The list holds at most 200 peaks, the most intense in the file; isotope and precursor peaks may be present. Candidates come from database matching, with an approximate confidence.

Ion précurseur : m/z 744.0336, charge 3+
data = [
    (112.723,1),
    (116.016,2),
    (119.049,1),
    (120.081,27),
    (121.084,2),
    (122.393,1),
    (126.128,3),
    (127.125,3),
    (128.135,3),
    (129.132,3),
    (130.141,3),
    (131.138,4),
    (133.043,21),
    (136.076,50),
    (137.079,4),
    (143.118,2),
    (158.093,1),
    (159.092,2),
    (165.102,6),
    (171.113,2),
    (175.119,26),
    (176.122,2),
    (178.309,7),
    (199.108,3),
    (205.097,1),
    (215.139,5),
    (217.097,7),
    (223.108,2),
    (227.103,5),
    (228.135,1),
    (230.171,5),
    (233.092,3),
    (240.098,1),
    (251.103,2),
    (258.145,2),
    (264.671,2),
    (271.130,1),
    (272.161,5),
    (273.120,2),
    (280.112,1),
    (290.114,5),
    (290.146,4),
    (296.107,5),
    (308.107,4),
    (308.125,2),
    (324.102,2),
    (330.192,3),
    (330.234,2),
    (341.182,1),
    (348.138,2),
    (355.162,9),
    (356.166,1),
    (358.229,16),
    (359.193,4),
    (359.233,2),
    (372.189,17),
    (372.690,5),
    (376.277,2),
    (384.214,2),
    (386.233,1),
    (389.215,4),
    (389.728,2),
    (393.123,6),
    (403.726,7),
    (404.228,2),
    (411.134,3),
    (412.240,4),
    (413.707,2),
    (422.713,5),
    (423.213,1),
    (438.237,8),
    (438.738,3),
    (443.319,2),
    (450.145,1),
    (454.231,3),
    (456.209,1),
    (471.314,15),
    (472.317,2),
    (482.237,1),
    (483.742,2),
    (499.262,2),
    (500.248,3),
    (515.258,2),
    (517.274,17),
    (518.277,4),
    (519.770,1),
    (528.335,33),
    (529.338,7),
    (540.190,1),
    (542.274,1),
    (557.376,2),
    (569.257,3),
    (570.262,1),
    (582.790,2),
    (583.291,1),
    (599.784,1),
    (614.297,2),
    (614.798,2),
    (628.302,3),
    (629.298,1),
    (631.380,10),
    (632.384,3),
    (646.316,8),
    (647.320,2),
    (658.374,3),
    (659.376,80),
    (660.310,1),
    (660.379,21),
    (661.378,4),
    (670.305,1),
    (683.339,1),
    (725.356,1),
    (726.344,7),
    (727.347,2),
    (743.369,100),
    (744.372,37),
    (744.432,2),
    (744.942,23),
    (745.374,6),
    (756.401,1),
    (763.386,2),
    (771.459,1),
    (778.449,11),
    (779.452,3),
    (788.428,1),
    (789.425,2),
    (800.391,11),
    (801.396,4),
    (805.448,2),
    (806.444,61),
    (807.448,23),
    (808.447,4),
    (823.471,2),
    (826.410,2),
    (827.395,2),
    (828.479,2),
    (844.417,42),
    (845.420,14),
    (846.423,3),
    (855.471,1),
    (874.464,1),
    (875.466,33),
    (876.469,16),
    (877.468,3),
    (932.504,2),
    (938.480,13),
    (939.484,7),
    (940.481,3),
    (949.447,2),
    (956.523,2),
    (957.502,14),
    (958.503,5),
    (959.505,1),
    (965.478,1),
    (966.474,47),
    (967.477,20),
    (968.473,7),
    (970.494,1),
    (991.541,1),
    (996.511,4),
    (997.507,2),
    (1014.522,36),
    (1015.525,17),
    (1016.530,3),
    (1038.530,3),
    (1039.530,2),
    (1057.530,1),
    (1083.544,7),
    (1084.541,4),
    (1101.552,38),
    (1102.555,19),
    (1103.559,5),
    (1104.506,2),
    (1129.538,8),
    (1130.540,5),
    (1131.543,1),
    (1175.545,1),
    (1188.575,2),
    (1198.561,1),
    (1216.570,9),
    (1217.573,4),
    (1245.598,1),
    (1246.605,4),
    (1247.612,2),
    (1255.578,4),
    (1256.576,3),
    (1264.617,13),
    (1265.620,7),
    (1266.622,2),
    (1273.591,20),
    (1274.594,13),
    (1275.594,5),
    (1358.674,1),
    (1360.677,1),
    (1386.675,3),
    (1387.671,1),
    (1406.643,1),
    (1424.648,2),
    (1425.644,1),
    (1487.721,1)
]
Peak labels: y1 (175.119), y2 (290.146), y3 (389.215), y4 (517.274), y5 (646.316), y6^2 (372.189), y7 (844.417), y7^2 (422.713), y8 (957.502), y9 (1014.522), y10 (1101.552), y11 (1264.617), y12 (1424.648), b1 (358.229), b2 (471.314), b3 (528.335), b4 (659.376), b5 (806.444), b6 (966.474), b7 (1129.538), b8 (1216.570), b9 (1273.591), b10 (1386.675), b11 (1487.721), y1-NH3 (158.093), y2-NH3 (273.120), y4-H2O (499.262), y4-NH3 (500.248), y5-H2O (628.302), y6-H2O (725.356), y6-NH3 (726.344), y7-H2O (826.410), y7-NH3 (827.395), y7-H2O^2 (413.707), y9-H2O (996.511), y10-H2O (1083.544), y10-H2O^2 (542.274), y11-H2O (1246.605), y12-H2O (1406.643), b5-H2O (788.428), b5-NH3 (789.425), b6-NH3 (949.447), b8-H2O (1198.561), b9-H2O (1255.578), a1 (330.234), a2 (443.319), a4 (631.380), a5 (778.449), a6 (938.480), a8 (1188.575), a9 (1245.598), a10 (1358.674), int IG-CO (143.118), int IG (171.113), int TP (199.108), int LT (215.139), int YS-CO (223.108), int PE (227.103), int QV (228.135), int YS-H2O (233.092), int YS (251.103), int SGL (258.145), int GLT (272.161), int FC(+57.02)-CO (280.112), int YSG-H2O (290.114), int C(+57.02)Y-CO (296.107), int FC(+57.02) (308.107), int YSG (308.125), int C(+57.02)Y (324.102), int PEQ (355.162), int SGLT (359.193), int C(+57.02)YS-H2O (393.123), int C(+57.02)YS (411.134), int PEQV (454.231), int TPEQ (456.209), int PEQVD (569.257), imm F (120.081), imm C(cam) (133.043), imm Y (136.076), cleaved tag (230.171), tag reporter (126.128), tag reporter (127.125), tag reporter (128.135), tag reporter (129.132), tag reporter (130.141), tag reporter (131.138), imm F isotope (121.084), imm Y isotope (137.079), y1 isotope (176.122), int PEQ isotope (356.166), b1 isotope (359.233), y6^2 isotope (372.690), y7^2 isotope (423.213), b2 isotope (472.317), y4 isotope (518.277), b3 isotope (529.338), int PEQVD isotope (570.262), a4 isotope (632.384), y5 isotope (647.320), b4 isotope (660.379), b4 2nd isotope (661.378), y6-NH3 isotope (727.347), a5 isotope (779.452), b5 isotope (807.448), b5 2nd isotope (808.447), y7 isotope (845.420), y7 2nd isotope (846.423), a6 isotope (939.484), a6 2nd isotope (940.481), y8 isotope (958.503), y8 2nd isotope (959.505), b6 isotope (967.477), b6 2nd isotope (968.473), y9-H2O isotope (997.507), y9 isotope (1015.525), y9 2nd isotope (1016.530), y10-H2O isotope (1084.541), y10 isotope (1102.555), y10 2nd isotope (1103.559), b7 isotope (1130.540), b7 2nd isotope (1131.543), b8 isotope (1217.573), y11-H2O isotope (1247.612), b9-H2O isotope (1256.576), y11 isotope (1265.620), y11 2nd isotope (1266.622), b9 isotope (1274.594), b9 2nd isotope (1275.594), b10 isotope (1387.671), y12 isotope (1425.644)
Best candidate: (+229.16)-QIGMFC(+57.02)YSGLTPEQVDR
Match probability: 0.99
Modifications: a TMT 6/10/11-plex tag on the N-terminus and carbamidomethylation on C6
Chemical formula: C94[13C]4H153N24[15N]O30S2
Theoretical neutral mass: 2229.0761 Da
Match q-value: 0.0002

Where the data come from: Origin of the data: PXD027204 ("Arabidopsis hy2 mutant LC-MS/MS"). The sample derives from Arabidopsis thaliana. Conditions of this sample: strain: Col-4; material: seedlings; genotype: wild type; medium: half-strength Murashige and Skoog, 1% sucrose, agar; fraction: 5. Digestion enzyme: trypsin. Instrument: Orbitrap Fusion Lumos, HCD.